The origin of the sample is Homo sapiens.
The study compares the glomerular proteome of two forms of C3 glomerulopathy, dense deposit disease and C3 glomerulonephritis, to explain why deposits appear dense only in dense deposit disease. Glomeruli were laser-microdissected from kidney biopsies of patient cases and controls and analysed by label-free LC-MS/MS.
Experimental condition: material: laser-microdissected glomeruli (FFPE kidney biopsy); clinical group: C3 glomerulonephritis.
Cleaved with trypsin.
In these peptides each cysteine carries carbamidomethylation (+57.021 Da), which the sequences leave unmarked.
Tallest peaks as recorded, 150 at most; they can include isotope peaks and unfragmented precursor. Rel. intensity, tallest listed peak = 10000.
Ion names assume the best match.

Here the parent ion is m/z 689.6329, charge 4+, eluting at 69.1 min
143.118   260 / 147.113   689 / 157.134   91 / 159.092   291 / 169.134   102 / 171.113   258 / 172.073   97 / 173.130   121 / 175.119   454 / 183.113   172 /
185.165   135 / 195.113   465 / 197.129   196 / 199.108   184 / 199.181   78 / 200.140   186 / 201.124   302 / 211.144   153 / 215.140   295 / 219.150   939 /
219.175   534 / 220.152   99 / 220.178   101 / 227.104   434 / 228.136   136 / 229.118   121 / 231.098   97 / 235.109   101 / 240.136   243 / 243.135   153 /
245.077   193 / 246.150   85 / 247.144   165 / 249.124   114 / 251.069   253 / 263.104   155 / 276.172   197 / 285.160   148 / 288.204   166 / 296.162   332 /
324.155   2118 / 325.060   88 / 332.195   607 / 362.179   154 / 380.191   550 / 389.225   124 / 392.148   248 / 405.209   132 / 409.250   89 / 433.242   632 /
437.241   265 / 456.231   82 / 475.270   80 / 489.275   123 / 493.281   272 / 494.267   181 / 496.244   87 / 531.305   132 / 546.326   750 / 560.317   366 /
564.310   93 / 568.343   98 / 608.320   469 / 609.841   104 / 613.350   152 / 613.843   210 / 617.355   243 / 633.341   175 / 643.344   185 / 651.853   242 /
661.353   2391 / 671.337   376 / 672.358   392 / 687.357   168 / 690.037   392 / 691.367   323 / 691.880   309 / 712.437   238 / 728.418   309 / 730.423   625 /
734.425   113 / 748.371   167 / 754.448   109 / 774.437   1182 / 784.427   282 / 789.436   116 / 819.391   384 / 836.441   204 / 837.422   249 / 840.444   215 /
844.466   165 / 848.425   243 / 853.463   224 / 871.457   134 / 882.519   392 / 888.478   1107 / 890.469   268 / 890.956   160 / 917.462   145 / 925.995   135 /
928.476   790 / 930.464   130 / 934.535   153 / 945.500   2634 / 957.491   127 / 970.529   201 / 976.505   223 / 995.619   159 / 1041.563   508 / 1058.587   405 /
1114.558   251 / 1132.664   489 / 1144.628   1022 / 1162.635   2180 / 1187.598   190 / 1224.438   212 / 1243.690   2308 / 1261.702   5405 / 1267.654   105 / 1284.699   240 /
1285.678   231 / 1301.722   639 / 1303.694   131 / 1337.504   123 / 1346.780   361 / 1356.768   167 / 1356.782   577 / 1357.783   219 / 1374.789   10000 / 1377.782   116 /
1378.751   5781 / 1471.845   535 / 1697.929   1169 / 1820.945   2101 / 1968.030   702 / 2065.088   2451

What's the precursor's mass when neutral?
2754.502 Da, where the mass equals 4 times (m/z − 1.00728).

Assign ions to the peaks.
147.113 = y1+, 332.195 = y3+, 433.242 = y4+, 546.326 = y5+, 661.353 = y6+, 774.437 = y7+, 888.478 = y8+, 945.500 = y9+, 1058.587 = y10+, 1284.699 = y12+, 691.367 = y13++, 243.135 = b2+, 380.191 = b3+, 493.281 = b4+, 247.144 = b4++, 531.305 = b9++, 1162.635 = b10+, 1261.702 = b11+, 1374.789 = b12+, 1471.845 = b13+, 1697.929 = b15+, 934.535 = b17++, 643.344 = y6-H2O+, 871.457 = y8-NH3+, 928.476 = y9-NH3+, 1041.563 = y10-NH3+, 1267.654 = y12-NH3+, 362.179 = b3-H2O+, 475.270 = b4-H2O+, 1144.628 = b10-H2O+, 1243.690 = b11-H2O+, 1356.768 = b12-H2O+, 925.995 = b17-NH3++, 215.140 = a2+, 143.118 = LG-CO internal, 171.113 = LG internal, 172.073 = GN internal, 173.130 = TV-CO internal, 183.113 = TV-H2O internal, 195.113 = PP internal, 199.108 = PE-CO internal, 200.140 = NL-CO internal, 201.124 = TV internal, 211.144 = LP internal, 227.104 = PE internal, 228.136 = NL internal, 229.118 = LD internal, 324.155 = PPE internal, 437.241 = LPPE internal, 456.231 = QGNR internal, 1357.783 = b12-H2O+ 13C

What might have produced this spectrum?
{"ELHIQGNRLTVLPPELGNLDLTGQK": "99%"}

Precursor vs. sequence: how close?
The error is -0.1 ppm relative to the theoretical m/z of 689.6330.

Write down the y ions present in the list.
y1, y3, y4, y5, y6, y7, y8, y9, y10, y12 and y13.